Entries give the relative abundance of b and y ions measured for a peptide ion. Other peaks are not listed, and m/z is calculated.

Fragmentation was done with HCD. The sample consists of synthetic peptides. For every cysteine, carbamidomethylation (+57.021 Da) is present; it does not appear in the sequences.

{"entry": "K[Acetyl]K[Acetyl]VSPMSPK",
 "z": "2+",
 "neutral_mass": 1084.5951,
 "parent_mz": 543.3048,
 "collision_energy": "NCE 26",
 "masses": [147.113, 244.166, 331.198, 341.218, 440.287, 527.319, 559.291, 646.323, 745.391, 755.412, 842.444, 915.497],
 "heights": [18, 49, 18, 63, 31, 17, 26, 59, 100, 8, 24, 22],
 "label": ["y1", "y2", "y3", "b2", "b3", "b4", "y5", "y6", "y7", "b6", "b7", "y8"]}

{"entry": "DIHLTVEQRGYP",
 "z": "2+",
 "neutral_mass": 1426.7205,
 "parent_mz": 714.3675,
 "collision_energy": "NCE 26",
 "masses": [116.071, 229.118, 279.134, 366.177, 479.261, 492.257, 546.793, 575.304, 580.309, 600.312, 620.315, 656.836, 679.377, 749.358, 808.420, 848.426, 936.479, 949.474, 1062.558, 1149.601, 1199.617, 1312.664],
 "heights": [10, 1, 3, 58, 26, 3, 3, 14, 12, 70, 7, 100, 4, 14, 4, 19, 1, 52, 30, 2, 2, 3],
 "label": ["y1", "b2", "y2", "b3", "b4", "y4", "b9^2", "b10^2", "b5", "y10^2", "y5", "b11^2", "b6", "y6", "b7", "y7", "b8", "y8", "y9", "b10", "y10", "b11"]}

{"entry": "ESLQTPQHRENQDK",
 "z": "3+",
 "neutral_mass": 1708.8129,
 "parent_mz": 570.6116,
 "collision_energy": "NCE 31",
 "masses": [147.113, 217.082, 262.140, 395.196, 463.726, 527.755, 559.272, 576.281, 626.805, 690.834, 747.376, 782.361, 790.892, 926.444, 1151.555],
 "heights": [9, 11, 3, 3, 5, 5, 30, 100, 90, 33, 25, 9, 12, 6, 7],
 "label": ["y1", "b2", "y2", "y6^2", "y7^2", "y8^2", "b5", "y9^2", "y10^2", "y11^2", "y12^2", "b13^2", "y13^2", "y7", "y9"]}

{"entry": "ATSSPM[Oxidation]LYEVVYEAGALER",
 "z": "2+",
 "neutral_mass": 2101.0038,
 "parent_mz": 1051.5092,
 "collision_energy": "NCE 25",
 "masses": [175.119, 304.162, 347.156, 417.246, 488.283, 545.304, 591.244, 616.341, 704.328, 745.384, 867.392, 878.435, 908.447, 921.951, 965.467, 996.434, 1007.516, 1095.503, 1106.584, 1194.571, 1235.627, 1398.690, 1511.774, 1557.714, 1658.809, 1685.773, 1755.862],
 "heights": [4, 3, 3, 4, 4, 10, 3, 13, 4, 14, 6, 100, 34, 9, 6, 4, 32, 8, 20, 7, 34, 31, 11, 2, 3, 2, 12],
 "label": ["y1", "y2", "b4", "y3", "y4", "y5", "b6", "y6", "b7", "y7", "b8", "y15^2", "y8", "y16^2", "y17^2", "b9", "y9", "b10", "y10", "b11", "y11", "y12", "y13", "b14", "y14", "b16", "y15"]}

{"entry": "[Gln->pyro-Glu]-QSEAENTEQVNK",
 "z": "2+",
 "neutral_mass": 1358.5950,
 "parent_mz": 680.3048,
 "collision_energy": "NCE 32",
 "masses": [147.113, 199.071, 261.156, 328.114, 360.224, 399.151, 488.283, 528.194, 617.325, 718.373, 743.284, 832.416, 872.327, 961.458, 1032.496],
 "heights": [33, 19, 76, 100, 34, 51, 23, 9, 25, 38, 14, 72, 4, 34, 10],
 "label": ["y1", "b2", "y2", "b3", "y3", "b4", "y4", "b5", "y5", "y6", "b7", "y7", "b8", "y8", "y9"]}

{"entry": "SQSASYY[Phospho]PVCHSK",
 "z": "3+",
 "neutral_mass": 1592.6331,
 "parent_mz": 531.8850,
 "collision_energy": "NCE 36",
 "masses": [147.113, 216.098, 234.145, 266.121, 303.130, 364.181, 371.204, 485.696, 531.234, 567.228, 610.744, 630.303, 727.356, 970.385, 1133.449, 1220.481],
 "heights": [14, 37, 14, 2, 4, 11, 17, 13, 37, 8, 7, 11, 100, 22, 4, 4],
 "label": ["y1", "b2", "y2", "y4^2", "b3", "y6^2", "y3", "y7^2", "y4", "y8^2", "y9^2", "y5", "y6", "y7", "y8", "y9"]}

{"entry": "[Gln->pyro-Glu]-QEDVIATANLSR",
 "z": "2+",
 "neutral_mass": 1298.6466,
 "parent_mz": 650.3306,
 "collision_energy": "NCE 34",
 "masses": [175.119, 241.082, 262.151, 356.109, 375.235, 455.177, 489.278, 560.315, 568.261, 639.298, 661.363, 732.400, 845.484],
 "heights": [8, 9, 6, 34, 4, 42, 12, 22, 9, 1, 43, 100, 47],
 "label": ["y1", "b2", "y2", "b3", "y3", "b4", "y4", "y5", "b5", "b6", "y6", "y7", "y8"]}

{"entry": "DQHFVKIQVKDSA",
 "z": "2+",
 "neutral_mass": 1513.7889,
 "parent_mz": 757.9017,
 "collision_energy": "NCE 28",
 "masses": [381.152, 420.209, 519.277, 528.220, 548.301, 612.348, 627.289, 636.359, 647.336, 669.862, 700.388, 713.378, 755.383, 760.420, 868.468, 888.515, 987.583, 996.526, 1095.595, 1134.652, 1271.711],
 "heights": [62, 46, 31, 46, 23, 69, 46, 100, 15, 92, 38, 54, 8, 8, 15, 31, 31, 23, 31, 38, 8],
 "label": ["b3", "y4", "y5", "b4", "b9^2", "b10^2", "b5", "y11^2", "y6", "b11^2", "y12^2", "b12^2", "b6", "y7", "b7", "y8", "y9", "b8", "b9", "y10", "y11"]}

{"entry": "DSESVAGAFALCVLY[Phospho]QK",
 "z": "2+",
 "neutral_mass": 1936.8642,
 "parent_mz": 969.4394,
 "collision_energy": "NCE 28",
 "masses": [147.113, 275.171, 419.141, 518.209, 631.285, 717.305, 730.354, 890.384, 1003.468, 1074.505, 1221.574, 1292.611, 1349.632, 1420.678],
 "heights": [10, 11, 15, 88, 51, 13, 14, 46, 45, 58, 76, 15, 100, 88],
 "label": ["y1", "y2", "b4", "b5", "y4", "b8", "y5", "y6", "y7", "y8", "y9", "y10", "y11", "b14"]}

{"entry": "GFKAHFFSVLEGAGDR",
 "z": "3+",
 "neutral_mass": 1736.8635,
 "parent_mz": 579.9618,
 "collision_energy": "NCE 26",
 "masses": [175.119, 205.097, 209.606, 344.682, 347.167, 359.180, 418.204, 461.732, 475.226, 511.266, 541.288, 567.808, 604.269, 632.330, 660.840, 688.357, 696.359, 703.347, 717.353, 767.394, 816.421, 835.425, 903.453, 922.457, 1021.525, 1050.521, 1134.609],
 "heights": [8, 5, 2, 5, 13, 9, 18, 15, 91, 33, 10, 27, 100, 25, 6, 8, 3, 2, 61, 7, 9, 7, 20, 10, 22, 5, 7],
 "label": ["y1", "b2", "y4^2", "b6^2", "y3", "y7^2", "y4", "b8^2", "y5", "b9^2", "b5", "b10^2", "y6", "b11^2", "b12^2", "b6", "b13^2", "y13^2", "y7", "y14^2", "y8", "b7", "y9", "b8", "b9", "y10", "b10"]}

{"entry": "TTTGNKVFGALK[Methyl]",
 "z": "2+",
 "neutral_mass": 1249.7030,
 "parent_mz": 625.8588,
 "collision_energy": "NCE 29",
 "masses": [161.128, 203.103, 274.213, 345.250, 388.755, 402.271, 445.777, 474.287, 475.215, 524.811, 549.340, 575.335, 603.310, 648.408, 702.378, 776.503, 849.446, 890.546, 947.567, 977.505, 1048.615, 1090.589],
 "heights": [16, 16, 6, 2, 2, 11, 4, 17, 3, 100, 30, 37, 4, 35, 7, 15, 2, 12, 29, 3, 40, 4],
 "label": ["y1", "b2", "y2", "y3", "y7^2", "y4", "y8^2", "y9^2", "b5", "y10^2", "y5", "y11^2", "b6", "y6", "b7", "y7", "b8", "y8", "y9", "b10", "y10", "b11"]}

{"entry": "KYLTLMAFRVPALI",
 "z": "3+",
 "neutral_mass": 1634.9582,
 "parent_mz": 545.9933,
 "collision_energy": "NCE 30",
 "masses": [132.102, 245.186, 292.166, 405.250, 413.276, 506.297, 562.818, 612.352, 619.381, 660.878, 668.445, 696.397, 750.422, 752.939, 815.514, 821.459, 1017.591, 1223.697, 1391.787],
 "heights": [53, 12, 6, 7, 3, 4, 11, 20, 14, 8, 1, 100, 4, 42, 4, 4, 1, 2, 4],
 "label": ["y1", "y2", "b2", "b3", "y4", "b4", "b9^2", "b10^2", "b5", "b11^2", "y6", "b12^2", "b6", "b13^2", "y7", "b7", "y9", "b10", "b12"]}

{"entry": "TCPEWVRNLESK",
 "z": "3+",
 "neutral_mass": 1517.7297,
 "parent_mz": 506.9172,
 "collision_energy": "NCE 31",
 "masses": [147.113, 234.145, 262.086, 363.187, 516.285, 580.807, 590.314, 629.333, 709.348, 746.416, 845.484, 1031.563, 1160.606],
 "heights": [5, 16, 17, 1, 6, 5, 5, 100, 5, 2, 2, 6, 2],
 "label": ["y1", "y2", "b2", "y3", "y8^2", "y9^2", "y5", "y10^2", "y11^2", "y6", "y7", "y8", "y9"]}

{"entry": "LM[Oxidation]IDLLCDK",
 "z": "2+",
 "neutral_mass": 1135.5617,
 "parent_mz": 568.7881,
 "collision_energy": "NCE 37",
 "masses": [147.113, 261.127, 262.140, 374.211, 422.170, 489.238, 535.254, 602.322, 648.339, 763.365, 876.450, 1023.485],
 "heights": [23, 62, 28, 2, 100, 13, 44, 4, 48, 62, 70, 12],
 "label": ["y1", "b2", "y2", "b3", "y3", "b4", "y4", "b5", "y5", "y6", "y7", "y8"]}